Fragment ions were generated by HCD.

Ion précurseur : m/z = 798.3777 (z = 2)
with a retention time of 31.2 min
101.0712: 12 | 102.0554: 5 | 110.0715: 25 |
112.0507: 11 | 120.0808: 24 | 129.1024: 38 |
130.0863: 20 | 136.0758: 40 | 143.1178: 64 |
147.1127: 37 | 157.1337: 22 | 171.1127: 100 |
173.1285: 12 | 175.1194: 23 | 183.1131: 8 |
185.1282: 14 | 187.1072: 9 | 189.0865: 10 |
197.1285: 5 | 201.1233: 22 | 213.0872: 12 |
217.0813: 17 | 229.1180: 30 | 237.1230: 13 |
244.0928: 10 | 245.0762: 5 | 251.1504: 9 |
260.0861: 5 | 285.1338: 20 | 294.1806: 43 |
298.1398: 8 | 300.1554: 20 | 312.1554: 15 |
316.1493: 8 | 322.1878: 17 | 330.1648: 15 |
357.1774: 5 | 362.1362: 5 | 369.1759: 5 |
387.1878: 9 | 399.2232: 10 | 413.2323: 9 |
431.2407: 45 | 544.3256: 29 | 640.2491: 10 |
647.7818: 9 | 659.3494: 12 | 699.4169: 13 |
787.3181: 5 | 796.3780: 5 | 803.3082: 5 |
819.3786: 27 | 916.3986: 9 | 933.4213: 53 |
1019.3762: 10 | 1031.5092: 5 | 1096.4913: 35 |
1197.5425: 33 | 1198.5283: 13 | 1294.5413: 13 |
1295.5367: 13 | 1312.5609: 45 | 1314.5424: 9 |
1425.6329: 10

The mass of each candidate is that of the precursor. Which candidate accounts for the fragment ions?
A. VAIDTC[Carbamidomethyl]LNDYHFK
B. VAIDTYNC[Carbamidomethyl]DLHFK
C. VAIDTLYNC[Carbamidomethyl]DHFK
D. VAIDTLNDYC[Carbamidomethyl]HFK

B (VAIDTYNC[Carbamidomethyl]DLHFK). Tally of matched b and y ions: 9 for A, 13 for B, 9 for C and 9 for D.

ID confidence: 99%
Ions assigned:
imm H 110.0715
imm F 120.0808
y1-H2O 129.1024
y1-NH3 130.0863
imm Y 136.0758
a2 143.1178
y1 147.1127
int. AI-CO 157.1337
b2 171.1127
int. AI 185.1282
int. DT-CO 189.0865
int. ID-CO 201.1233
int. DT 217.0813
int. ID 229.1180
int. LH 251.1504
int. HF 285.1338
y2 294.1806
int. AID 300.1554
int. IDT-H2O 312.1554
int. IDT 330.1648
b4 399.2232
y3-H2O 413.2323
y3 431.2407
y4 544.3256
y10-H2O 2+ 647.7818
y5 659.3494
y6 819.3786
y7-NH3 916.3986
y7 933.4213
y8 1096.4913
y9 1197.5425
y10-H2O 1294.5413
y10-NH3 1295.5367
y10 1312.5609
y11 1425.6329